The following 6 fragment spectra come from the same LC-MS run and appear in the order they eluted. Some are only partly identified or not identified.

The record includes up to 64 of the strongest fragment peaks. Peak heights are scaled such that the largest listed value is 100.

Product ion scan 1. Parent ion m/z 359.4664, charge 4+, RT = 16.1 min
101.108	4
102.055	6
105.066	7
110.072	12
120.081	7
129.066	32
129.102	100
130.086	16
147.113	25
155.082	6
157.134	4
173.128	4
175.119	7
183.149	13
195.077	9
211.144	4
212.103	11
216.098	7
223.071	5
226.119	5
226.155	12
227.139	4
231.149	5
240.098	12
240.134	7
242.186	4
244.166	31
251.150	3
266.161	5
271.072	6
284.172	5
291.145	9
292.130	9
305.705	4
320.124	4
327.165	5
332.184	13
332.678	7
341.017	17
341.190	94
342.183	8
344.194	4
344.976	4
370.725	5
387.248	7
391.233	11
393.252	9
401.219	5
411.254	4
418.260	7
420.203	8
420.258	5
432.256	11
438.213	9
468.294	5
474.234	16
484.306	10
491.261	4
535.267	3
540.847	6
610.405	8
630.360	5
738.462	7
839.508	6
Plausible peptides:
* EQPLKVSK[Carbamidomethyl]ALHK, probability 0.75
* something unlisted, probability 0.25
What each peak is: 129.102 is y1-H2O, 147.113 is y1, 130.086 is y1-NH3, 110.072 is imm(H), 240.098 is b2-H2O, 484.306 is y8++, 393.252 is y10+++, 540.847 is y9++, 839.508 is y7, 102.055 is a1, 420.258 is y7++, 327.165 is a3, 284.172 is y2, 468.294 is y4, 266.161 is y2-H2O, 370.725 is y6++, 101.108 is imm(K), 411.254 is y7-H2O++

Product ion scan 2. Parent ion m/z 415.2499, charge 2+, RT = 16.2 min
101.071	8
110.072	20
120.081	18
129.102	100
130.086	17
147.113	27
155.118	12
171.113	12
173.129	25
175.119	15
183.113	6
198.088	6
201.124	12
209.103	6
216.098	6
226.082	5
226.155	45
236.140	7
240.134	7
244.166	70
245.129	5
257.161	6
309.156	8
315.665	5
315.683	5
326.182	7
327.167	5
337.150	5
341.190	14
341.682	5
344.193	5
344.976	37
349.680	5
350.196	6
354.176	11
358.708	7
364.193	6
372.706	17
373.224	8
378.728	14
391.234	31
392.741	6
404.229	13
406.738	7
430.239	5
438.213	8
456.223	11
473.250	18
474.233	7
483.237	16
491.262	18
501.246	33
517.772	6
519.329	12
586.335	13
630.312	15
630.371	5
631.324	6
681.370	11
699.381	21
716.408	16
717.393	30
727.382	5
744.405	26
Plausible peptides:
* LS[Dehydrated]QKFPK, probability 0.90
Modifications: dehydration on S2 | Error: -0.6 ppm | Cleavages seen: 6 of 6
What each peak is: 129.102 is y1-H2O, 244.166 is y2, 226.155 is y2-H2O, 391.234 is y3, 147.113 is y1, 699.381 is y6-NH3, 473.250 is internal S[Dehydrated]QKF, 120.081 is imm(F), 130.086 is y1-NH3, 716.408 is y6, 586.335 is b5, 404.229 is internal QKF, 155.118 is a2, 519.329 is y4, 373.224 is y3-H2O, 101.071 is imm(Q), 358.708 is y6++, 326.182 is internal S[Dehydrated]QK, 406.738 is parent-NH3++, 183.113 is b2, 350.196 is y6-NH3++, 315.683 is y5-NH3++

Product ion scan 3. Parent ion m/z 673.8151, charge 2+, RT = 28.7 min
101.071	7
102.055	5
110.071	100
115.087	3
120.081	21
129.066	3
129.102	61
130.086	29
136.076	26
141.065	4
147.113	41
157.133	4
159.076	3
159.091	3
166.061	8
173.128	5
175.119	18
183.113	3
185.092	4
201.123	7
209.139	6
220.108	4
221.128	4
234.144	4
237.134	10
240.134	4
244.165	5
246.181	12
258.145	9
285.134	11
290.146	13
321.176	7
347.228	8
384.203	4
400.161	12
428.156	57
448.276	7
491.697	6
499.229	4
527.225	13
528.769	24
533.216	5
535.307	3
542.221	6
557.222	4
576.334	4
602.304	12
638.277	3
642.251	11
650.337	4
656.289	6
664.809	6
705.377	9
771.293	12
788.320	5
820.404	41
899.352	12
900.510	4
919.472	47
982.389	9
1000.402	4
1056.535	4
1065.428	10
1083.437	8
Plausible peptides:
* [Formyl]-DFHVDEQTTVK, probability 0.85
* something unlisted, probability 0.15
Modifications: formylation on the N-terminus | Error: +0.5 ppm | Cleavages seen: 10 of 10 | Species: Bos taurus
What each peak is: 110.071 is imm(H), 129.102 is y1-H2O, 428.156 is b3, 919.472 is y8, 147.113 is y1, 820.404 is y7, 130.086 is y1-NH3, 528.769 is y9++, 120.081 is imm(F), 527.225 is b4, 899.352 is b7, 771.293 is b6, 400.161 is a3, 602.304 is y10++, 246.181 is y2, 642.251 is b5, 285.134 is internal FH, 237.134 is internal HV, 705.377 is y6, 982.389 is b8-H2O, 1083.437 is b9-H2O, 347.228 is y3, 448.276 is y4, 101.071 is imm(Q), 201.123 is internal TV, 209.139 is internal HV-CO, 542.221 is b9-H2O++, 491.697 is b8-H2O++, 664.809 is parent-H2O++, 173.128 is internal TV-CO, 102.055 is imm(E), 499.229 is a4, 1000.402 is b8, 1056.535 is y9, 384.203 is internal FHV, 576.334 is y5, 183.113 is internal TV-H2O

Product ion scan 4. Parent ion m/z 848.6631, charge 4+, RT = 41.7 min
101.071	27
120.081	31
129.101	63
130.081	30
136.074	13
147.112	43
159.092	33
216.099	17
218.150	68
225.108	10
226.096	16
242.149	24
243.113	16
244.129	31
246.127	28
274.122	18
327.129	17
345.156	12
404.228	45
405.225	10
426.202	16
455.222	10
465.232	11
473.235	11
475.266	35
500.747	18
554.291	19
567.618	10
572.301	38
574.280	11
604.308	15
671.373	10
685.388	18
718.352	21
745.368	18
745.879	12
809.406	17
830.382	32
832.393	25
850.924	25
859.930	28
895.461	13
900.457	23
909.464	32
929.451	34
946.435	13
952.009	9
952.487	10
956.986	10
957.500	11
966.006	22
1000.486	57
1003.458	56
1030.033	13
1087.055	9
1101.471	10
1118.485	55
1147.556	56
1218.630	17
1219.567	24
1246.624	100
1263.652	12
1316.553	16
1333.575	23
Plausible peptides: no reliable match

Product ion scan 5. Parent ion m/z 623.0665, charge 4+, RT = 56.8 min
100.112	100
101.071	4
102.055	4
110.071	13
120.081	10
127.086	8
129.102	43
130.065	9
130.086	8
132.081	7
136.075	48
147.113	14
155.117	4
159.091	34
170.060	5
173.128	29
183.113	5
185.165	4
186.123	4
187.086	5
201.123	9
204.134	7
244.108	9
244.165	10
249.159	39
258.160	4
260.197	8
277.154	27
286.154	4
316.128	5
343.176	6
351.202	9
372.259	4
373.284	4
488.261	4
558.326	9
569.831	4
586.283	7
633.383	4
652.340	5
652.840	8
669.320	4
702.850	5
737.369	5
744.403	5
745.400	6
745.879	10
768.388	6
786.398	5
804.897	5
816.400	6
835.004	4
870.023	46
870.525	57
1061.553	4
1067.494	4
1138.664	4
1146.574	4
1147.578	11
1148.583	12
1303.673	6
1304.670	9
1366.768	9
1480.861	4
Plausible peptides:
* TVGGKEDVIWE[Dehydrated]LLNHAQEHFGK, probability 0.15
* TVGGKED[Dehydrated]VIWELLNHAQEHFGK, probability 0.15
* TVGGKE[Dehydrated]DVIWELLNHAQEHFGK, probability 0.05
* something unlisted, probability 0.65
What each peak is, assuming the first: 129.102 is y1-H2O, 159.091 is imm(W), 173.128 is a2, 147.113 is y1, 110.071 is imm(H), 120.081 is imm(F), 201.123 is b2, 351.202 is y3, 130.086 is y1-NH3, 204.134 is y2, 768.388 is b8-H2O, 816.400 is y7, 786.398 is b8, 183.113 is b2-H2O, 702.850 is y12++, 186.123 is y2-H2O, 101.071 is imm(Q), 1067.494 is y9, 488.261 is y4, 102.055 is imm(E), 669.320 is b7-H2O

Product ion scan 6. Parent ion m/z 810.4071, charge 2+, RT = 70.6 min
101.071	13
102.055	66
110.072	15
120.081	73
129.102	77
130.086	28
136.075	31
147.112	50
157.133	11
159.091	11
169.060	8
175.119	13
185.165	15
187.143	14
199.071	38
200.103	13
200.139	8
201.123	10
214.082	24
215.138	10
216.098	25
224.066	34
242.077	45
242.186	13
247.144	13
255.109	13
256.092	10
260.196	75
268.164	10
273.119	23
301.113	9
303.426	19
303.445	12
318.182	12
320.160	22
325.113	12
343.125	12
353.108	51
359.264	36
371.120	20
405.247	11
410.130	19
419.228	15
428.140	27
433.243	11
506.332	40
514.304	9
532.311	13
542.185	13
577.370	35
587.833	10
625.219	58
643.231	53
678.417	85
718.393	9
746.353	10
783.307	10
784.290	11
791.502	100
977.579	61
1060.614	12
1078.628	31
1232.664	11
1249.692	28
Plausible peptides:
* GN[Ammonia-loss]SEGNTWLTAFVLK, probability 0.70
* something unlisted, probability 0.30
What each peak is: 791.502 is y7, 678.417 is y6, 129.102 is y1-H2O, 260.196 is y2, 120.081 is imm(F), 102.055 is imm(E), 977.579 is y8, 625.219 is b7-H2O, 643.231 is b7, 353.108 is b4-H2O, 147.112 is y1, 242.077 is b3, 506.332 is y4, 359.264 is y3, 577.370 is y5, 224.066 is b3-H2O, 1078.628 is y9, 1249.692 is y11, 130.086 is y1-NH3, 428.140 is b5, 216.098 is internal NT, 214.082 is a3, 273.119 is internal GNT, 320.160 is internal TAF, 371.120 is b4, 410.130 is b5-H2O, 419.228 is internal TAFV, 187.143 is internal LT-CO, 242.186 is y2-H2O, 255.109 is internal GNT-H2O, 542.185 is b6, 247.144 is internal FV, 1060.614 is y9-H2O, 318.182 is internal AFV, 343.125 is a4, 159.091 is imm(W), 433.243 is internal LTAF, 1232.664 is y11-NH3, 215.138 is internal LT, 587.833 is y10-H2O++, 301.113 is internal EGN

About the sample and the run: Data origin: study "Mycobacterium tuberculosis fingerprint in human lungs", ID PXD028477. The study covers Homo sapiens and Mycobacterium tuberculosis H37Rv. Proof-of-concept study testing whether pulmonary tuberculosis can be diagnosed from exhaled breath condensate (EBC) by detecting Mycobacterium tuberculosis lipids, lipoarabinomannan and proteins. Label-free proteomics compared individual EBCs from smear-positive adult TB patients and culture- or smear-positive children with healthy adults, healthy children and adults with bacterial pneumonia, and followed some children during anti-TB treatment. Sample details: material: exhaled breath condensate; extract: total protein, trypsin digest. The digest was prepared with trypsin. Analysis was carried out on Q Exactive HF-X.